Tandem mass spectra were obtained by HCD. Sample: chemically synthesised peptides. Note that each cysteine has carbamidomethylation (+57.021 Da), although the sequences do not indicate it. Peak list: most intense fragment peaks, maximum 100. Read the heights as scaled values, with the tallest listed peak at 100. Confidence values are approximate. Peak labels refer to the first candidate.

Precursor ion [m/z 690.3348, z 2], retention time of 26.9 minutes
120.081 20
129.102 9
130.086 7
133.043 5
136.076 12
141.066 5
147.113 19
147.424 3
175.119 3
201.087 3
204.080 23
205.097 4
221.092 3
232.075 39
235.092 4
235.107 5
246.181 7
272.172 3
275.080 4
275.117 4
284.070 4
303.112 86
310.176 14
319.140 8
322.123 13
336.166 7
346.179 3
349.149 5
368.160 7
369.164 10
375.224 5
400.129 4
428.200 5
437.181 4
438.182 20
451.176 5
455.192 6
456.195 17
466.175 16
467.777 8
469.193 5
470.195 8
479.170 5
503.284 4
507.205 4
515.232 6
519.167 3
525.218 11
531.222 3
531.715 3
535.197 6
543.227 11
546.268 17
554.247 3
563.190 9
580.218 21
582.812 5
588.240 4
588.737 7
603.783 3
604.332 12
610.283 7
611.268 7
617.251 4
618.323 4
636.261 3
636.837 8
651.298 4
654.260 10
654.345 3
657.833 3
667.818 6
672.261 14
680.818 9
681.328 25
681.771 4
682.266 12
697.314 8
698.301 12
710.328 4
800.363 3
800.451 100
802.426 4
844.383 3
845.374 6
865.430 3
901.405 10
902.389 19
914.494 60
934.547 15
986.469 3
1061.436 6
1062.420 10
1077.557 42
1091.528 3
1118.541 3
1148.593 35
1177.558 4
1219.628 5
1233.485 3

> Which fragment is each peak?
129.10 (y1-H2O) | 130.09 (y1-NH3) | 133.04 (a1) | 136.08 (imm Y) | 147.11 (y1) | 204.08 (a2) | 232.08 (b2) | 235.11 (int AY) | 246.18 (y2) | 275.12 (a3) | 303.11 (b3) | 349.15 (int AYN) | 375.22 (y3) | 438.18 (a4) | 466.18 (b4) | 503.28 (y4) | 563.19 (b5-NH3) | 580.22 (b5) | 604.33 (y5) | 654.35 (int PVTQEV) | 681.33 (precursor-H2O++) | 800.45 (y7) | 914.49 (y8) | 1077.56 (y9) | 1148.59 (y10) | 1219.63 (y11)

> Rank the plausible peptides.
CAAYNPVTQEVK (0.99)

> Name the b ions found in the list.
b2, b3, b4 and b5.

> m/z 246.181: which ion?
You are looking at y2 at m/z 246.181, which corresponds to the last 2 residues (VK), charge 1+.

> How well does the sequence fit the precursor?
Since the calculated m/z is 690.3348, the error works out to 0.0 ppm.